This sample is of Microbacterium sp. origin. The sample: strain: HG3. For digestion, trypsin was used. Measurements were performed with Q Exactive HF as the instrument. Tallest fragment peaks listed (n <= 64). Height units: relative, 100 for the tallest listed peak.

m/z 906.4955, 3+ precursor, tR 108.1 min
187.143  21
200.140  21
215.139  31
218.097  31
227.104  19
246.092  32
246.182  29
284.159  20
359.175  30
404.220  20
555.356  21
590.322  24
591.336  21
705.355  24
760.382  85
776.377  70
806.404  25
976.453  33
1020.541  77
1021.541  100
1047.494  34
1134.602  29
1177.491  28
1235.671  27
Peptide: AKELLADAGVSDLSITLLTTDTGWVK
Match probability: 90%
Modifications: none
Calculated monoisotopic mass: 2716.4535 Da
Share of listed intensity explained: 29%
Backbone bonds with an ion: 7 of 25
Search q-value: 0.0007
Matched peaks:
b2+	200.140
y2+	246.182
b5+	555.356
y5+	590.322
y6+	705.355
y7+	806.404
y9+	1020.541
b23-H2O++	1134.602